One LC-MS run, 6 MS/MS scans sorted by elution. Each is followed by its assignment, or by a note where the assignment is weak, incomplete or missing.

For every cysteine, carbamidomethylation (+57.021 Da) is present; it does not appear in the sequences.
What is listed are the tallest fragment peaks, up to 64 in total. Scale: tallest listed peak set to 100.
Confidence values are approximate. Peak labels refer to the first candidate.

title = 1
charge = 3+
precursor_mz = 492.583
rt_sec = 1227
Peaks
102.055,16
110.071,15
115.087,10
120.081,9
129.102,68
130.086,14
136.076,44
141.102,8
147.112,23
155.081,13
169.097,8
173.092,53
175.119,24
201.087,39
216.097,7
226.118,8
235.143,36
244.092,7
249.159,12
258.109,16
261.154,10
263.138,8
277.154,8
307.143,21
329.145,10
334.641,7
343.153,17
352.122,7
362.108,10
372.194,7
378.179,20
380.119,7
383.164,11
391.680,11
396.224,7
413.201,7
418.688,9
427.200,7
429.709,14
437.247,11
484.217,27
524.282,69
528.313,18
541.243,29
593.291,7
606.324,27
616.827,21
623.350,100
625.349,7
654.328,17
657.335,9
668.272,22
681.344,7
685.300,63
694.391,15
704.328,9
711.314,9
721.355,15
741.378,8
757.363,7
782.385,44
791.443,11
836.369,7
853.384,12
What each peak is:
- Imm-Y, 136.076
- PA-CO internal, 141.102
- PA internal, 169.097
- y1, 175.119
- a2, 216.097
- YV-CO internal, 235.143
- b2, 244.092
- YV internal, 263.138
- b6-NH3 2+, 334.641
- b6 2+, 343.153
- b7-NH3 2+, 383.164
- b7 2+, 391.680
- y7 2+, 396.224
- b8-NH3 2+, 418.688
- b8 2+, 427.200
- y3, 437.247
- y4, 524.282
- y5-NH3, 606.324
- y11 2+, 616.827
- y5, 623.350
- b6-NH3, 668.272
- y12 2+, 681.344
- b6, 685.300
- y6, 694.391
- y7, 791.443
- b8-NH3, 836.369
- b8, 853.384
Best candidate: NQ(deam)NRGNPAVSYVR
ID confidence: 80%
Next best: N(deam)QNRGNPAVSYVR [20%]
These differ only in where the modification sits.

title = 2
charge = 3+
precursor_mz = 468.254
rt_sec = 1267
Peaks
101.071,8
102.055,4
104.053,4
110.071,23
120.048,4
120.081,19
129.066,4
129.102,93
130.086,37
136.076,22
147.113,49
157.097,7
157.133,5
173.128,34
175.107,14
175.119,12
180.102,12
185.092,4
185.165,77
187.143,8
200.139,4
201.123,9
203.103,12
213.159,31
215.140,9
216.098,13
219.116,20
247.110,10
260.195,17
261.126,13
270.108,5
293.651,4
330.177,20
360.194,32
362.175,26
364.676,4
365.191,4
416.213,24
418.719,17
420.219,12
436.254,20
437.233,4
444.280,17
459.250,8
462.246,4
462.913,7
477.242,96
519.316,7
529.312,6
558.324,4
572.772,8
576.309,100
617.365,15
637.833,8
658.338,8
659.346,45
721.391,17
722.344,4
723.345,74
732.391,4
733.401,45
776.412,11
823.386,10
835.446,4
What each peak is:
- Imm-Q, 101.071
- Imm-E, 102.055
- Imm-M, 104.053
- b2-H2O 2+, 120.081
- y1-H2O, 129.102
- y1-NH3, 130.086
- y1, 147.113
- y4, 416.213
- b7 2+, 437.233
- prec-NH3 3+, 462.246
- y6, 658.338
- y6 iso1, 659.346
Best candidate: KQKVEMELPGDK selected as M+1
ID confidence: 45%
Next best: KGDEDKISQALAK [10%]
The evidence is split between these peptides.

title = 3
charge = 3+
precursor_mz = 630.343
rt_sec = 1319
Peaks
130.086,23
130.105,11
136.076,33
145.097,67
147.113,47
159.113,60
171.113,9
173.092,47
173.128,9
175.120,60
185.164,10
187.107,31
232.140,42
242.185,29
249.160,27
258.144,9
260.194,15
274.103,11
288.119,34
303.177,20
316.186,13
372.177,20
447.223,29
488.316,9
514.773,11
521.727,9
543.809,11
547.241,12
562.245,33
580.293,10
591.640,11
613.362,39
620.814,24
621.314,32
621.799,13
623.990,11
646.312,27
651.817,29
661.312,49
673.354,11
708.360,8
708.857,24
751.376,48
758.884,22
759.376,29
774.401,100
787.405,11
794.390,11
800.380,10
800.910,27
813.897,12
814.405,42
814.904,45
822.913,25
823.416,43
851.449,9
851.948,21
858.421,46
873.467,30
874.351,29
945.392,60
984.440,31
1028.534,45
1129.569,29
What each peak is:
- y1-NH3, 130.086
- y1, 147.113
- a2, 159.113
- b2, 187.107
- y5, 447.223
- y6, 562.245
- prec-H2O 3+, 623.990
- y7, 661.312
- y13 2+, 673.354
- y8, 774.401
- y15 2+, 787.405
- y16 2+, 851.449
- y16 2+ iso1, 851.948
- y9, 873.467
Best candidate: SVKVQ(deam)KENTVIVDGAGDK selected as M+1
ID confidence: 40%
Next best: SVKVQKEN(deam)TVIVDGAGDK selected as M+1 [35%]; SVKVQKENTVIVDGAGDK selected as M+2 [15%]
The 1 Da shift has two readings: isotope or deamidation.

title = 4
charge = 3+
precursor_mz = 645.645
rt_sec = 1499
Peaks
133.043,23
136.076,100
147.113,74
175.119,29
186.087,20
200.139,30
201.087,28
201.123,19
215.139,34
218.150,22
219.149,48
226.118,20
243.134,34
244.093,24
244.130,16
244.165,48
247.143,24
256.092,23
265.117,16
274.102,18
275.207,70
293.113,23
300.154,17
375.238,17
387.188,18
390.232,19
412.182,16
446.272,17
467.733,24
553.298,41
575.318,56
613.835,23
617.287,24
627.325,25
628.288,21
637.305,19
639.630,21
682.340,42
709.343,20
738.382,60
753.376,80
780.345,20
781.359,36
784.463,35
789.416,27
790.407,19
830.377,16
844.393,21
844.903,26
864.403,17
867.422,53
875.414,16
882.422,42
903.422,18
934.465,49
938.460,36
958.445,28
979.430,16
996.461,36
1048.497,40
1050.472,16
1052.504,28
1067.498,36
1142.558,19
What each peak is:
- Imm-Y, 136.076
- y1, 147.113
- AN internal, 186.087
- AE internal, 201.087
- FV-CO internal, 219.149
- NE internal, 244.093
- DK internal, 244.130
- FV internal, 247.143
- EY-CO internal, 265.117
- y2, 275.207
- EY internal, 293.113
- VAE internal, 300.154
- b3, 375.238
- y3, 390.232
- b4, 446.272
- y4, 553.298
- b5, 575.318
- prec-NH3 3+, 639.630
- y5, 682.340
- b6, 738.382
- y6, 753.376
- y13 2+, 780.345
- y7-H2O, 864.403
- b7, 867.422
- y7, 882.422
- y15 2+, 903.422
- b8, 938.460
- y8-NH3, 979.430
- y8, 996.461
- y9-NH3, 1050.472
- b9, 1052.504
- y9, 1067.498
Best candidate: KFVAEYEANEAEYDKK selected as M+1
ID confidence: 99%
Intensity explained: 58%; Backbone bonds with an ion: 14 of 15

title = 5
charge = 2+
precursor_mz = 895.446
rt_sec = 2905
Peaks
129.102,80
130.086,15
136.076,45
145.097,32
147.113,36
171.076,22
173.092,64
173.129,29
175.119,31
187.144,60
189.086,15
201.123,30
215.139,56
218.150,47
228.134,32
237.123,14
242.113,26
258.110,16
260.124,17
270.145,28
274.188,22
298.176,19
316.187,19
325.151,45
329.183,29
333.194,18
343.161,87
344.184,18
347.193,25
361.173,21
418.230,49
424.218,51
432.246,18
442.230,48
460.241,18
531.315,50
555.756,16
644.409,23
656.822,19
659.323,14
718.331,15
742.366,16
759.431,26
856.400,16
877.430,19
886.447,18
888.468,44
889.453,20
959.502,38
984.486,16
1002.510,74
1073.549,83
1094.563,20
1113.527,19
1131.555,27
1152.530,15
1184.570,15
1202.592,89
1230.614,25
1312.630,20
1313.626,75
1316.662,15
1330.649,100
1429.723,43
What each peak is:
- y1, 175.119
Best candidate: LGSVSTGEVVADFVHDR selected as M+2
ID confidence: 45%
Next best: ESQLQEADLQVDKER selected as M+2 [15%]
The evidence is split between these peptides.

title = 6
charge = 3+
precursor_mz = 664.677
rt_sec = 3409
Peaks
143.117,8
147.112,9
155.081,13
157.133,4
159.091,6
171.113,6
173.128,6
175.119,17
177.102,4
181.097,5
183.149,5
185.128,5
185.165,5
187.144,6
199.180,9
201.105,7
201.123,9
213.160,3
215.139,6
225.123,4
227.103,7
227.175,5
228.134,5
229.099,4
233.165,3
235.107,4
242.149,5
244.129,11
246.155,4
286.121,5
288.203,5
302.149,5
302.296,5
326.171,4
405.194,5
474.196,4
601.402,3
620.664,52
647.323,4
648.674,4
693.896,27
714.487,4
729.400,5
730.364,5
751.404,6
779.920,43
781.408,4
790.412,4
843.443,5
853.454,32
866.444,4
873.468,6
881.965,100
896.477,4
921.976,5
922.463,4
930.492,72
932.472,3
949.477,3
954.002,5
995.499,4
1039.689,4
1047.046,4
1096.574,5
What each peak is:
- PG internal, 155.081
- Imm-W, 159.091
- IS-CO internal, 173.128
- y1, 175.119
- II-CO internal, 199.180
- a2, 201.105
- IS internal, 201.123
- II internal, 227.175
- b2, 229.099
- b3, 286.121
- y2, 288.203
- PGF internal, 302.149
- PGFGD internal, 474.196
- y5, 601.402
- y16 3+, 620.664
- y11 2+, 693.896
- y6, 714.487
- y12 2+, 751.404
- y13 2+, 779.920
- y14 2+, 853.454
- y15 2+, 881.965
- y16-NH3 2+, 921.976
- y16 2+, 930.492
Best candidate: MPGFGDTNWRDIISILR selected as M+1
ID confidence: 99%
Intensity explained: 69%; Backbone bonds with an ion: 10 of 16

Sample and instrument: Digestion: trypsin.